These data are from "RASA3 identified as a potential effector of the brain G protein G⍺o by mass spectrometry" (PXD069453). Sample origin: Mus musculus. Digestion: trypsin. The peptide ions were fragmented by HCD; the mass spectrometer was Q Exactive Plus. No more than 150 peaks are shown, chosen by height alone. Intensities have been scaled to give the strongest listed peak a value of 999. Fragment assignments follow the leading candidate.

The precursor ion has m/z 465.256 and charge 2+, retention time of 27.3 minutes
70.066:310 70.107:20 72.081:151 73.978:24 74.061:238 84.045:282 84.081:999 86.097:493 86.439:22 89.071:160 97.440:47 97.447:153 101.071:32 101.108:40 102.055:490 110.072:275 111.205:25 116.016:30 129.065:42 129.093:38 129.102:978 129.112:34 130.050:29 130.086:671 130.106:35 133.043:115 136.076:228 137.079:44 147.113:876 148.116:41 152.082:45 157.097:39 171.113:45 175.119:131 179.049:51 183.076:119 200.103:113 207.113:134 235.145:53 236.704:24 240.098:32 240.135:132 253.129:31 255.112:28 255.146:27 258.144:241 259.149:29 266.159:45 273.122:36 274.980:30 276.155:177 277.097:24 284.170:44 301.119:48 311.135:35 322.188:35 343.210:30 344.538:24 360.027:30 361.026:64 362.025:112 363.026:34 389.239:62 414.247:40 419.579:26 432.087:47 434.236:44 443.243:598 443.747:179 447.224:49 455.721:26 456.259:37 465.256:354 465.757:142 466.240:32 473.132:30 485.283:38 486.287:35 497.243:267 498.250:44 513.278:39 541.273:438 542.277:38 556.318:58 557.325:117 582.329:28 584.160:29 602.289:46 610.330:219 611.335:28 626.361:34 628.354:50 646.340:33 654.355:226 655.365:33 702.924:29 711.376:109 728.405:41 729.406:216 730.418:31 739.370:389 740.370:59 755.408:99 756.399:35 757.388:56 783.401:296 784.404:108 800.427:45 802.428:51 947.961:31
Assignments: imm. T at 74.06; imm. E-H2O at 84.05; imm. K-NH3 at 84.08; imm. L/I at 86.10; imm. Q at 101.07; imm. K at 101.11; imm. E at 102.06; y1-H2O+ at 129.10; imm. R at 129.11; y1-NH3+ at 130.09; y1+ at 147.11; y1+ 13C at 148.12; y2-H2O+ at 258.14; y2-H2O+ 13C at 259.15; b2-H2O+ at 266.16; y2+ at 276.16; b2+ at 284.17; y3+ at 389.24; p++ at 465.26; p++ 13C at 465.76; a4+ at 513.28; b4+ at 541.27; b4+ 13C at 542.28; a5+ at 626.36; y5+ at 646.34; b5+ at 654.36; a6+ at 755.41; b6+ at 783.40; b6+ 13C at 784.40
Candidate sequences:
1) (+26.02)-TRQELEK - leaning